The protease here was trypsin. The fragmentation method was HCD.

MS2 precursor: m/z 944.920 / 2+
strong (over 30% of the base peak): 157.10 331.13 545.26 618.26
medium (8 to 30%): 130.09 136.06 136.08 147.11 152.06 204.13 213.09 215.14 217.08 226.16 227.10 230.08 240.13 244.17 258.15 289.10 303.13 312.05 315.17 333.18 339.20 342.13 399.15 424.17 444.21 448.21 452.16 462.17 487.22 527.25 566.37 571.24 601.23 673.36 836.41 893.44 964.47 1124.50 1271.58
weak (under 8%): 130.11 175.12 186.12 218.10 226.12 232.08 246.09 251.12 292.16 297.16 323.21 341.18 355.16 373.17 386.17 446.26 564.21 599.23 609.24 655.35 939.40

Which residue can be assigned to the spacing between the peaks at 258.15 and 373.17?
The two peaks differ by 115.02; this matches aspartate (D), residue mass 115.03.

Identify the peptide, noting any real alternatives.
#1 [Carbamyl]-ITDNMFC[Carbamidomethyl]AGYKPDEGK (high, 90%)

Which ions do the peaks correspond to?
ion	m/z
y5	545.26
internal TDN	331.13
b5	618.26
b1	157.10
y10	1124.50
b4	487.22
y6	673.36
y2	204.13
y8	893.44
y11	1271.58
y9	964.47
y3-H2O	315.17
y3	333.18
b2-H2O	240.13
internal C[Carbamidomethyl]AG	289.10
y5-H2O	527.25
internal C[Carbamidomethyl]AGY	452.16
y1-NH3	130.09
y1	147.11
imm. Y	136.08
internal KP	226.16
b2	258.15
internal TDNM	462.17
internal PDE	342.13
internal TD	217.08
b5-NH3	601.23
internal PD	213.09
y4	448.21
internal DN	230.08
internal PDEG	399.15
y7	836.41
internal NM	246.09
b3	373.17
internal YK	292.16
b3-H2O	355.16
internal NM-CO	218.10
y6-H2O	655.35
internal C[Carbamidomethyl]A	232.08
internal KPD	341.18
y2-H2O	186.12

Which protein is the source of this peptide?
Prothrombin (F2, P00734), residues 544 to 559.

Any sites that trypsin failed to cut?
None.

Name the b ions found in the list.
b1, b2, b3, b4 and b5.

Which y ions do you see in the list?
y1, y2, y3, y4, y5, y6, y7, y8, y9, y10 and y11.